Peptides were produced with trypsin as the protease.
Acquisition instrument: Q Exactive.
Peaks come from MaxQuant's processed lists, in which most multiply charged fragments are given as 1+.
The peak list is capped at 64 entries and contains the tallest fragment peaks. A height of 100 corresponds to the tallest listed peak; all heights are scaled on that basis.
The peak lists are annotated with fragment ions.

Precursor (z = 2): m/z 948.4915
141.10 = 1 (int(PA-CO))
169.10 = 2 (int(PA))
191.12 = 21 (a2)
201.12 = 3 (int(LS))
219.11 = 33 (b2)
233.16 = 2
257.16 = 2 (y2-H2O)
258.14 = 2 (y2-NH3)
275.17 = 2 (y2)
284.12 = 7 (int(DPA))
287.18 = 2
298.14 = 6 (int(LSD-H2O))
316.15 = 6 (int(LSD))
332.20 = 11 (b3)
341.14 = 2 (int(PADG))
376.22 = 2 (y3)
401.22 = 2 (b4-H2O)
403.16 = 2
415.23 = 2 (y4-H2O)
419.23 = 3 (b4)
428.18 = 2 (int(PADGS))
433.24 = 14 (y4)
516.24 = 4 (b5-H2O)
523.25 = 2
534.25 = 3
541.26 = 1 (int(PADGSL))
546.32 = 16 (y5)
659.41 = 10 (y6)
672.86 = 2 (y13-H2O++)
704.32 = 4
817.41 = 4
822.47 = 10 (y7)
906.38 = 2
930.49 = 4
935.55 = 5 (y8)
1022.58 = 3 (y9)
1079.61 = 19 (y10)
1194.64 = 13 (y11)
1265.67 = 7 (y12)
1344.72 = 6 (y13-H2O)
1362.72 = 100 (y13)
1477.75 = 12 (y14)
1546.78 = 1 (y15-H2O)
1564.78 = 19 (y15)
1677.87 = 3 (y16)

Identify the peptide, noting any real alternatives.
AFLSDPADGSLYILGTQK, probability 99%

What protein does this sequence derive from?
Serine/threonine-protein kinase/endoribonuclease IRE2 (ERN2, Q76MJ5), residues 80 to 97.